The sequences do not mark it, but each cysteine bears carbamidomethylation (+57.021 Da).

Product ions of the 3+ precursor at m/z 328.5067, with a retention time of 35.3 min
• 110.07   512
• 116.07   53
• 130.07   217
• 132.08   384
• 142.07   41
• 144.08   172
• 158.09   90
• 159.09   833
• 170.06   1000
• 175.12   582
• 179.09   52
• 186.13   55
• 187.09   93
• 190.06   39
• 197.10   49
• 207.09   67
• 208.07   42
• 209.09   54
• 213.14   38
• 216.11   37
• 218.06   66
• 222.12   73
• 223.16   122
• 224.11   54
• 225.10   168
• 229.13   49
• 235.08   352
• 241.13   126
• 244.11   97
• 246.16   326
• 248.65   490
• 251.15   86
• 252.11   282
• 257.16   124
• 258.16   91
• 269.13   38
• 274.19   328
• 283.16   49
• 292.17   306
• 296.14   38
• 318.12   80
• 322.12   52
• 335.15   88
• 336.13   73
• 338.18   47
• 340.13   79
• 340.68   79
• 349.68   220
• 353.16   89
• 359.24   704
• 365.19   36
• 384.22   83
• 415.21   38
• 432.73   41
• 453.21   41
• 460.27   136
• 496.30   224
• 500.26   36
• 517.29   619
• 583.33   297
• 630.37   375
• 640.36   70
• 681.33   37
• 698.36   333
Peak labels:
  175.12 y1 +R
  246.16 y2 +A
  359.24 y3 +L
  496.30 y4 +H
  248.65 y4²⁺
  583.33 y5 +S
  292.17 y5²⁺
  698.36 y6 +N[Deamidated]
  349.68 y6²⁺
  158.09 y1-NH3
  229.13 y2-NH3
  283.16 y5-H2O²⁺
  681.33 y6-NH3
  340.68 y6-H2O²⁺
  258.16 a2
  197.10 internal-SH-CO
  207.09 internal-SH-H2O
  223.16 internal-HL-CO
  225.10 internal-SH
  251.15 internal-HL
  322.12 internal-N[Deamidated]SH-H2O
  338.18 internal-SHL
  340.13 internal-N[Deamidated]SH
  453.21 internal-N[Deamidated]SHL
  110.07 imm. H
  159.09 imm. W
Best match: WVN[Deamidated]SHLAR
P(correct): 99%
Mods: deamidation on N3
Chemical formula: C44H66N14O12
Error: -0.2 ppm
Backbone bonds with an ion: 6 of 7
Neutral mass: 982.498 Da

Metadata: Sample: Homo sapiens. Sample details: clinical group: histologically normal; time: adult; material: frontal cortex; extract: basic reversed-phase peptide fractionation; method: basic reversed-phase fractionation, LTQ Orbitrap Elite; fraction: 09. Proteins were digested with trypsin. Which fragmentation method? HCD.